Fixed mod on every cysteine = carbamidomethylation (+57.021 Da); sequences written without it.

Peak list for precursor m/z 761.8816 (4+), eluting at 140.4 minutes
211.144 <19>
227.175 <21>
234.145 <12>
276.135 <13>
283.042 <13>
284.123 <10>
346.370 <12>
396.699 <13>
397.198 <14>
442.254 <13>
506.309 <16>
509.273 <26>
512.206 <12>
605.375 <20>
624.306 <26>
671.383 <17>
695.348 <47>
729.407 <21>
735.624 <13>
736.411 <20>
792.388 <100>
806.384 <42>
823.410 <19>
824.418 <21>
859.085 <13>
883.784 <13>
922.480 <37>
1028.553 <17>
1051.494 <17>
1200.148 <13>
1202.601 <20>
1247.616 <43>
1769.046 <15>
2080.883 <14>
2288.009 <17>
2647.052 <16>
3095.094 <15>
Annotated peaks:
y2: 234.145
y4: 509.273
y5: 624.306
y7: 792.388
y7++: 396.699
y11: 1202.601
b2: 227.175
int PAD: 284.123
ID: LLPLEETYLFHDFHSPALEPADFQSK [very likely]
PTMs: none | Mass error: +0.2 ppm | Explained intensity: 29% | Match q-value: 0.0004 | Neutral mass: 3043.497 Da

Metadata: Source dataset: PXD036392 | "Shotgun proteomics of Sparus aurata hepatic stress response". In terms of species, the sample is from Sparus aurata. Conditions of this sample: material: liver; trial: net handling; time: 45 days. The proteins had been digested by trypsin. Measurements were performed with Q Exactive as the instrument.